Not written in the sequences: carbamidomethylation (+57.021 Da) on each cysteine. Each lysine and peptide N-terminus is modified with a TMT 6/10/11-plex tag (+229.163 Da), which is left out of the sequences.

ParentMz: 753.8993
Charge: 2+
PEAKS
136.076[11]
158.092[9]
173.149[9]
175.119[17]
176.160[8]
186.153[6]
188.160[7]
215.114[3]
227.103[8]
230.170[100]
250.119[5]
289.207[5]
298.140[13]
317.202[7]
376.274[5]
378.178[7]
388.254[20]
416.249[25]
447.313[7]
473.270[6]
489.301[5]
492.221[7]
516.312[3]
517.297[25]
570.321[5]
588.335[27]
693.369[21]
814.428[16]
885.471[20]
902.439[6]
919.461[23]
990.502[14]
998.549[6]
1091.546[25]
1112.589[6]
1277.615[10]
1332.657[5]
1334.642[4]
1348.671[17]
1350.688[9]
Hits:
* WTAPEALNYGR: 99%
Theoretical neutral mass: 1505.7830 Da
Precursor error: +0.7 ppm
Share of listed intensity explained: 79%
Bonds covered: 8 of 10
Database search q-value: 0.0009
Precursor neutral mass: 1505.784 Da
Residues whose order the peaks leave open: P4-E5, Y9-G10
Fragment matches: [(136.076, "immonium Y"), (158.092, "y1-NH3"), (175.119, "y1"), (215.114, "y2-NH3"), (227.103, "internal PE"), (230.170, "tag ion"), (298.140, "internal APE"), (378.178, "y3-NH3"), (388.254, "a1"), (416.249, "b1"), (489.301, "a2"), (492.221, "y4-NH3"), (517.297, "b2"), (570.321, "b3-H2O"), (588.335, "b3"), (693.369, "y6"), (814.428, "b5"), (885.471, "b6"), (902.439, "y8-NH3"), (919.461, "y8"), (990.502, "y9"), (998.549, "b7"), (1091.546, "y10"), (1112.589, "b8")]

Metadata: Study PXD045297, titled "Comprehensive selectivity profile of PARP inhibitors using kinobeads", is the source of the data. Taxonomy: Homo sapiens. Kinobeads competition pull-down with PARP inhibitors (olaparib, talazoparib, niraparib) in a lysate mix of human cell lines and placenta, in a 9-point dose-response with TMT quantification. The aim is to find kinase off-targets of each inhibitor. Sample details: material: lysate mix of HEK293, K-562, HepG2 cells and placenta; method: kinobeads pull-down, TMT labelled. Enzymatic digestion was performed using trypsin.